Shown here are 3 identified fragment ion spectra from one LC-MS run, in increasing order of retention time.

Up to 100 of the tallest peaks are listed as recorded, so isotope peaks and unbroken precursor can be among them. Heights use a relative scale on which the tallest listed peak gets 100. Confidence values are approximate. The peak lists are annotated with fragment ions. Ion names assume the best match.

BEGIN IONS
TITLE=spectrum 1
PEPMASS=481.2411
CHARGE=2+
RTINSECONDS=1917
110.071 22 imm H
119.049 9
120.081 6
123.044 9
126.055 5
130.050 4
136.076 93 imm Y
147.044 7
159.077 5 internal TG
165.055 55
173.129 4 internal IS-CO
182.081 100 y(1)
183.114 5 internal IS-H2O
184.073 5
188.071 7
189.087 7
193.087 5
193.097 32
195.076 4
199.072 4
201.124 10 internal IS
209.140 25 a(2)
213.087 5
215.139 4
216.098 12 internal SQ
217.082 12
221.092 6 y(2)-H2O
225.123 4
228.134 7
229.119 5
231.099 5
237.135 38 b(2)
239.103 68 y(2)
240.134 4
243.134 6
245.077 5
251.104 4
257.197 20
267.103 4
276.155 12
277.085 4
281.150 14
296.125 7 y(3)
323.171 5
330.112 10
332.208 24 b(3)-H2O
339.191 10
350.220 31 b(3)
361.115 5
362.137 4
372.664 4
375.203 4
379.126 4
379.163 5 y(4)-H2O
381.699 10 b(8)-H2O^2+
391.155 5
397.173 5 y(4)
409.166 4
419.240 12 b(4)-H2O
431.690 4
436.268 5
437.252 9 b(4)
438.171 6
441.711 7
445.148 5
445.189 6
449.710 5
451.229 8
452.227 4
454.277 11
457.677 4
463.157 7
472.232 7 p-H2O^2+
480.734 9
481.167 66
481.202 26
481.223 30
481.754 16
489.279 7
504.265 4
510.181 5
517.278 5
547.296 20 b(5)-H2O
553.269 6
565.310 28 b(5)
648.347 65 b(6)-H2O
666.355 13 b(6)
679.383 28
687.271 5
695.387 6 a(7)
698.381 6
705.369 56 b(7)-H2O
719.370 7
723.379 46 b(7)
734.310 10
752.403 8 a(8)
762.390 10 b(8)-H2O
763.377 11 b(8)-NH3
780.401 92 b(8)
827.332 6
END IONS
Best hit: HVISQTGGY [almost certain, 99%]

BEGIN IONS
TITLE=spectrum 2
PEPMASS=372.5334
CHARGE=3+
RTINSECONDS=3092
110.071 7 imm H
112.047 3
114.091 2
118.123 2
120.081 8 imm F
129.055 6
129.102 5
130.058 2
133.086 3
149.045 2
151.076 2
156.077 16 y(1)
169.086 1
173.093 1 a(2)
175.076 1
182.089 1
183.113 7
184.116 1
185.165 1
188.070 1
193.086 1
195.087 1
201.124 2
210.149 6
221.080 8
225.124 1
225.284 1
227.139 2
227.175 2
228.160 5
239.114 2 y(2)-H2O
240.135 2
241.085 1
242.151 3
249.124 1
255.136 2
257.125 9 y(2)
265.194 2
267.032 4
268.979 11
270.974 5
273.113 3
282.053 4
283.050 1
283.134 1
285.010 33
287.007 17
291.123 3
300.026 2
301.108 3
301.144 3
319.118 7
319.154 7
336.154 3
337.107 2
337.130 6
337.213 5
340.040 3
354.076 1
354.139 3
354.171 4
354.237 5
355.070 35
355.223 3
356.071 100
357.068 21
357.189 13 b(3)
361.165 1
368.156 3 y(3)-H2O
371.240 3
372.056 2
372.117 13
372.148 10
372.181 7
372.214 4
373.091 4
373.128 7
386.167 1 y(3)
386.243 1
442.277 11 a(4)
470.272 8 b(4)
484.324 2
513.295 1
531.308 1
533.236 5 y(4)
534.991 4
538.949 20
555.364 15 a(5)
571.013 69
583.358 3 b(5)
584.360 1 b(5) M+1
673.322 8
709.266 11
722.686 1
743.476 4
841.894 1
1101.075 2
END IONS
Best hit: AERIIFETH [highly likely, 90%]

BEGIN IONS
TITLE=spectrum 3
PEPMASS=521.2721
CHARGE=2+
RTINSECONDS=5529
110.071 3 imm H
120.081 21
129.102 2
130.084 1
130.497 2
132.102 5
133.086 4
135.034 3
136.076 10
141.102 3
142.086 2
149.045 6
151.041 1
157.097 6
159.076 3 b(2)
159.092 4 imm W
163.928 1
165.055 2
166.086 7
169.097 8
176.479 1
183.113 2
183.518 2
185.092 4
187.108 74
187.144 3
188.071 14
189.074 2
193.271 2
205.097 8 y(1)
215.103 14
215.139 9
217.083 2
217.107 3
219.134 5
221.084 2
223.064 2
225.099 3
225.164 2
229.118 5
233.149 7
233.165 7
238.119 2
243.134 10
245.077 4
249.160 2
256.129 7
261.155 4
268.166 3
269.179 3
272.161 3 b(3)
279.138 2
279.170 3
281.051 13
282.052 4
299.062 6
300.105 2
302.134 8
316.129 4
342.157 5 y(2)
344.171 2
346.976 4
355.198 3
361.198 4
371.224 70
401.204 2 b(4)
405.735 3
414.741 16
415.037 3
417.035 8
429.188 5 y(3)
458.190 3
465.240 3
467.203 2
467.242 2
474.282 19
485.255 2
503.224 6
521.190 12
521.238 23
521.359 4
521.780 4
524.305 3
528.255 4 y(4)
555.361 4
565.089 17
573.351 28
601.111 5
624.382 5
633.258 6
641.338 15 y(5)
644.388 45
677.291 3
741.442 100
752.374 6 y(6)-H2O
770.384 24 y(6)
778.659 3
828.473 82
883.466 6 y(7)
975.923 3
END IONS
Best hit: SAIELVSHW [highly likely, 90%]

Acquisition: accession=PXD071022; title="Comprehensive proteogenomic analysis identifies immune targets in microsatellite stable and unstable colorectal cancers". The sample analysed here came from Homo sapiens. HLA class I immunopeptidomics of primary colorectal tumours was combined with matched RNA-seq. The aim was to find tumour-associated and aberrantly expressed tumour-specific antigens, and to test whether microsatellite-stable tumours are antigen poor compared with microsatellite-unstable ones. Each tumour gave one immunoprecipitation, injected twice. Sample conditions: material: primary tumor tissue (large intestine); clinical group: colorectal adenocarcinoma; extract: HLA class I peptides (W6/32 immunoprecipitation). Digestion protocol: none (no protease). Run on Orbitrap Ascend.